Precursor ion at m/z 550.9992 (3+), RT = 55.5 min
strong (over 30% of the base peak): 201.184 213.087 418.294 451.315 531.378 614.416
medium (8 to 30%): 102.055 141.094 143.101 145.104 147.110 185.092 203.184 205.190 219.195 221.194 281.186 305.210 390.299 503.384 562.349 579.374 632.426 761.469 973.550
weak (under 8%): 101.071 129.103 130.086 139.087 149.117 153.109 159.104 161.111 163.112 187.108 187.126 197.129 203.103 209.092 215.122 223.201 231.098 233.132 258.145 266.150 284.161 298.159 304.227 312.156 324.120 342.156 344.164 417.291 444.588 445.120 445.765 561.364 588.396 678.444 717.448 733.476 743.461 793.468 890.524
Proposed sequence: (itraq8)-LLTEPDVQK(itraq8)
Probability: 0.99
Close rivals: none
Error: -3.4 ppm
Share of listed intensity explained: 63%
Bond coverage: 8 of 8
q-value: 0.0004
Protein: Neurobeachin-like 2 (Nbeal2, A0A8I6A0G8)
Position in protein: 364-372
Peaks accounted for: 451.315 (y1+), 579.374 (y2+), 678.444 (y3+), 793.468 (y4+), 890.524 (y5+), 445.765 (y5++), 418.294 (b1+), 531.378 (b2+), 632.426 (b3+), 761.469 (b4+), 973.550 (b6+), 561.364 (y2-H2O+), 562.349 (y2-NH3+), 614.416 (b3-H2O+), 743.461 (b4-H2O+), 390.299 (a1+), 503.384 (a2+), 733.476 (a4+), 185.092 (internal-PD-CO), 203.103 (internal-TE-CO), 213.087 (internal-PD), 231.098 (internal-TE), 312.156 (internal-PDV), 101.071 (imm. Q), 102.055 (imm. E), 305.210 (intact tag)

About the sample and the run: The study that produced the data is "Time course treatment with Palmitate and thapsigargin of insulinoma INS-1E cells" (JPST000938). Sample from Rattus rattus. Protease: trypsin. Acquisition details: instrument LTQ Orbitrap Velos, fragmentation HCD.